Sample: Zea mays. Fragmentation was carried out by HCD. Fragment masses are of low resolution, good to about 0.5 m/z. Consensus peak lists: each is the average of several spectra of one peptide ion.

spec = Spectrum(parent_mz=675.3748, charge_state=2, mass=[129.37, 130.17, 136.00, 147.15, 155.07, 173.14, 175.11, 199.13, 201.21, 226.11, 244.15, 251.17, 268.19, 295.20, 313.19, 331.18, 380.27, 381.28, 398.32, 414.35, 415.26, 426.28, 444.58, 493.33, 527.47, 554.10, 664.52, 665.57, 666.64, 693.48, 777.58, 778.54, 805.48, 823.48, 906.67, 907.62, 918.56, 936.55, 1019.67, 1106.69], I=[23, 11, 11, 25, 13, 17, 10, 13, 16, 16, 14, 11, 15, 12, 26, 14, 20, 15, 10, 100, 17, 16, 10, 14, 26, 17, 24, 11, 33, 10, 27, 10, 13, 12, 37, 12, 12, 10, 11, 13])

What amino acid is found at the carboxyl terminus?
Lysine [K].

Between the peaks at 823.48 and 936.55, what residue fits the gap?
Taking the difference yields 113.07, in agreement with leucine or isoleucine (L/I), residue mass 113.08.

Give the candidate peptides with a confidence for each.
  ENSIELHLPGIK: 0.99

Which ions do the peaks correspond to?
147.15 [y1], 226.11 [b2-H2O], 244.15 [b2], 313.19 [b3-H2O], 331.18 [b3], 414.35 [y4], 415.26 [y4 isotope], 426.28 [b4-H2O], 527.47 [y5], 554.10 [y10^2+], 664.52 [y6], 665.57 [y6 isotope], 666.64 [p-H2O^2+], 777.58 [y7], 778.54 [y7 isotope], 805.48 [b7-H2O], 823.48 [b7], 906.67 [y8], 907.62 [y8 isotope], 918.56 [b8-H2O], 936.55 [b8], 1019.67 [y9], 1106.69 [y10]

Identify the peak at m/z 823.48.
The signal at m/z 823.48 is annotated b7: the first 7 residues (ENSIELH), charge 1+.